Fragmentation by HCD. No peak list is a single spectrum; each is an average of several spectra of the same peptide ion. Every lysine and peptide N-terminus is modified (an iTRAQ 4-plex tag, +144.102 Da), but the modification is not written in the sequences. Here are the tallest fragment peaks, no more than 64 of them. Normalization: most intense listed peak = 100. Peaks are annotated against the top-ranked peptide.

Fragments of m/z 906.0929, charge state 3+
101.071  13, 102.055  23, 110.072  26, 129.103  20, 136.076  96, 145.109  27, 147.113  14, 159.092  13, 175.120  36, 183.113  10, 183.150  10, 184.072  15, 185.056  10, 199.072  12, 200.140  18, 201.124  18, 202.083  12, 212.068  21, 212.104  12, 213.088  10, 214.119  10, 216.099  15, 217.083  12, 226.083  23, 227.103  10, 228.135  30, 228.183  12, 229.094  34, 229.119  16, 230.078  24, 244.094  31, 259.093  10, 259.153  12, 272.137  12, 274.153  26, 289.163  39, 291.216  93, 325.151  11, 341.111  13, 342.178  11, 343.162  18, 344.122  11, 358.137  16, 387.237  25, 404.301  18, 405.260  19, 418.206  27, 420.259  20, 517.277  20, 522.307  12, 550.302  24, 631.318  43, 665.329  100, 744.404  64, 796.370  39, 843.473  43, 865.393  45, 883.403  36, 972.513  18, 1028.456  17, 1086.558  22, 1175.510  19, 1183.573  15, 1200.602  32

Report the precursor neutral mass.
2715.257 Da, obtained as 3 × (m/z − 1.00728).

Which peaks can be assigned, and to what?
102.055 immonium E, 136.076 immonium Y, 145.109 cleaved tag, 175.120 y1, 200.140 int NL-CO, 201.124 int EV-CO, 214.119 int NV, 216.099 int EN-CO, 226.083 int EN-H2O, 228.135 int NL, 229.094 int NN, 229.119 int EV, 244.094 int EN, 272.137 y2-NH3, 274.153 b1, 289.163 y2, 325.151 int NEV-H2O, 342.178 int NNL, 343.162 int NEV, 358.137 int ENN, 387.237 b2, 418.206 y3, 517.277 y4, 522.307 a3, 550.302 b3, 631.318 y5, 665.329 b4, 744.404 y6, 796.370 b5, 843.473 y7, 865.393 b6-H2O, 883.403 b6, 972.513 y8, 1028.456 b7-H2O, 1086.558 y9, 1175.510 b8, 1183.573 y10-NH3, 1200.602 y10

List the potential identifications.
ELYDMSYENNLNNEVLNVENR (prob. 99%)

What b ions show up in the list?
b1, b2, b3, b4, b5, b6 and b8.

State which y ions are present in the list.
y1, y2, y3, y4, y5, y6, y7, y8, y9 and y10.

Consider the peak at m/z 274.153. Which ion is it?
At m/z 274.153: b1, corresponding to the first residue (E), charge 1+.